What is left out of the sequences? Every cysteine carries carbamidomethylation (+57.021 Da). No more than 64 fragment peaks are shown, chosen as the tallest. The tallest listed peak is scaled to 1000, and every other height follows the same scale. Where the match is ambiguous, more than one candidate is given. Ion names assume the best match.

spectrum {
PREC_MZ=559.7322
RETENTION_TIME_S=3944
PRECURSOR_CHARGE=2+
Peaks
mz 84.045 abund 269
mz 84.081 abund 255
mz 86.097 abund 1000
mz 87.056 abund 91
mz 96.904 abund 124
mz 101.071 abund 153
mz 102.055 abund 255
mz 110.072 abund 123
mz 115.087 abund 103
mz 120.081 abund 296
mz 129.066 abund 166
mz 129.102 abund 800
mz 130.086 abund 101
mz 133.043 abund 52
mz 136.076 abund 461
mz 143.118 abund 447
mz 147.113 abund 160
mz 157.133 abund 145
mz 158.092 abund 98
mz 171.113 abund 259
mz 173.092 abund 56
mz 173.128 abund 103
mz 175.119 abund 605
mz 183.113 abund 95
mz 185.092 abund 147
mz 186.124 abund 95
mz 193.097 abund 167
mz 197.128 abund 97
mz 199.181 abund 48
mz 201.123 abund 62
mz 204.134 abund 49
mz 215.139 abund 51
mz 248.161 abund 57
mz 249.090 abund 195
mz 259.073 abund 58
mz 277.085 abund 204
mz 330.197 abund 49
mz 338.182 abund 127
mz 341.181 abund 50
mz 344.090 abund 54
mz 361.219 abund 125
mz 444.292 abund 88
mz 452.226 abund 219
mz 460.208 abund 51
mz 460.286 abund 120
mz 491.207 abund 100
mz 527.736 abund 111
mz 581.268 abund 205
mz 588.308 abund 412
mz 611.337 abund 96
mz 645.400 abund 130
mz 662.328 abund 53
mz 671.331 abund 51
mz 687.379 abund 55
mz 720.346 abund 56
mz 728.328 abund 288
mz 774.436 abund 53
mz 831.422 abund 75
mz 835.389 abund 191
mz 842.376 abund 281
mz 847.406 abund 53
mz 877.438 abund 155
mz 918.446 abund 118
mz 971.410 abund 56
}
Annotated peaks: {"175.119": "y1 +R", "338.182": "y2 +Y", "452.226": "y3 +N", "581.268": "y4 +E", "728.328": "y5 +F", "842.376": "y6 +N", "971.410": "y7 +E", "277.085": "b2 +M[Oxidation]E", "158.092": "y1-NH3", "259.073": "b2-H2O", "249.090": "a2", "527.736": "prec-CH4SO++", "84.045": "immonium E-H2O", "87.056": "immonium N", "102.055": "immonium E", "120.081": "immonium F", "136.076": "immonium Y"}
Match: M[Oxidation]ENFENYR (confident, 99%)
Modifications: oxidation on M1; Precursor error: -0.0 ppm; Intensity explained: 35%; Bond coverage: 7 of 7; Measured neutral mass: 1117.450 Da

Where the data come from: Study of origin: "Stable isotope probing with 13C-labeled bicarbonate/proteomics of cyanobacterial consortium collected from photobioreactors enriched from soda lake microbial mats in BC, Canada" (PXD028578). The sample was sourced from Phormidium sp. OSCR. Recorded for this sample: material: cell pellet; treatment: 13C-bicarbonate (2% 13C); setting: stirred photobioreactor, 16:8 h light:dark. The peptides result from digestion with trypsin. These are HCD spectra acquired on Q Exactive.